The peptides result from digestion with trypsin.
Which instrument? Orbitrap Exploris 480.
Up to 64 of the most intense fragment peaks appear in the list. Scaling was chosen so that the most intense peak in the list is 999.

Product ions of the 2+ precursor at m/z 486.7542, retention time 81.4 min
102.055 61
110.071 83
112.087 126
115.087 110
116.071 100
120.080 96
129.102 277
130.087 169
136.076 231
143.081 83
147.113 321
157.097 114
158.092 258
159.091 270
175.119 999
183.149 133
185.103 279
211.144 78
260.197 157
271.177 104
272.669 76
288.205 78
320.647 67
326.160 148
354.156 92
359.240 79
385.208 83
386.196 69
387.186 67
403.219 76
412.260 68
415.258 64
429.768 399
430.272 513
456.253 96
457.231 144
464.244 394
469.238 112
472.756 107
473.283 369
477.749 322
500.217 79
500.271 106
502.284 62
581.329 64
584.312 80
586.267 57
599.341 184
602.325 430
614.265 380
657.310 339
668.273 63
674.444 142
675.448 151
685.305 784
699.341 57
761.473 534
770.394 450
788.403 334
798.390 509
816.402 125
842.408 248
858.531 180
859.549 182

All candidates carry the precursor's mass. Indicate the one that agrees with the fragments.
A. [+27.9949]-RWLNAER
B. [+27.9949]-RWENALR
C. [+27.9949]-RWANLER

[+27.9949]-RWENALR, candidate B. Matched b and y fragment ions: 5 for A, 10 for B and 5 for C.

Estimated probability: 85%
Assigned peaks:
* 175.119 = y1
* 288.205 = y2
* 359.240 = y3
* 473.283 = y4
* 602.325 = y5
* 788.403 = y6
* 185.103 = b1
* 614.265 = b4
* 685.305 = b5
* 798.390 = b6
* 158.092 = y1-NH3
* 271.177 = y2-NH3
* 456.253 = y4-NH3
* 584.312 = y5-H2O
* 770.394 = y6-H2O
* 386.196 = y6-NH3^2
* 354.156 = b2-NH3
* 668.273 = b5-NH3
* 657.310 = a5
* 477.749 = p-H2O^2
* 102.055 = E immonium
* 112.087 = R-NH3 immonium
* 159.091 = W immonium